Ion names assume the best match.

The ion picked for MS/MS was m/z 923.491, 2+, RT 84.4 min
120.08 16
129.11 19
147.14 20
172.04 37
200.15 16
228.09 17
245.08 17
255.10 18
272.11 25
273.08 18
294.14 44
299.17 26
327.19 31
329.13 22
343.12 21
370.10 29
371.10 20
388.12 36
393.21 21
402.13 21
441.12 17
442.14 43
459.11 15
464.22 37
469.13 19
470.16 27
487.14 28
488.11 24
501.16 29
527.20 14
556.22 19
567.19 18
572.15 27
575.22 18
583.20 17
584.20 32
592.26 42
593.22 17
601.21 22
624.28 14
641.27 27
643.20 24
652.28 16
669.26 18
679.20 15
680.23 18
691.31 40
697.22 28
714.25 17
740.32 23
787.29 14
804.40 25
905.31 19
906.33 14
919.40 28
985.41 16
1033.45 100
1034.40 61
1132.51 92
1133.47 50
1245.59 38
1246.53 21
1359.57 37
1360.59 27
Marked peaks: 147.14 y1, 294.14 y2, 393.21 y3, 464.22 y4, 592.26 y5, 691.31 y6, 804.40 y7, 919.40 y8, 1033.45 y9, 1132.51 y10, 1245.59 y11, 1359.57 y12, 680.23 y12++, 172.04 b2, 388.12 b4, 487.14 b5, 601.21 b6, 714.25 b7, 129.11 y1-H2O, 575.22 y5-NH3, 255.10 b3-H2O, 370.10 b4-H2O, 469.13 b5-H2O, 470.16 b5-NH3, 583.20 b6-H2O, 584.20 b6-NH3, 697.22 b7-NH3, 245.08 a3, 459.11 a5, 787.29 y14++ or y7-NH3, 120.08 imm F, 593.22 y5 13C, 1034.40 y9 13C, 1133.47 y10 13C, 1246.53 y11 13C, 1360.59 y12 13C
Plausible peptides:
  GNTDVNLVNDIVQAVFK [99%]
Molecular formula: C81H132N22O27
Theoretical neutral mass: 1844.9632 Da
Share of listed intensity explained: 65%
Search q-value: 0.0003
Observed mass: 1844.967 Da
Order not fixed by the main ion series: G1-N2, T3-D4

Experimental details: Taxon: Exaiptasia diaphana. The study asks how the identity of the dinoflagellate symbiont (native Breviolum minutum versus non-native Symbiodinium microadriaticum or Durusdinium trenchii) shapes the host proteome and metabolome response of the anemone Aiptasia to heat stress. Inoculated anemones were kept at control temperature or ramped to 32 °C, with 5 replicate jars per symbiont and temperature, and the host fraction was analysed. Recorded for this sample: material: host tissue fraction (symbionts removed). Protease used: trypsin. Data were collected with HCD fragmentation on Orbitrap Fusion Lumos. Expect fragment mass errors of up to 0.5 m/z.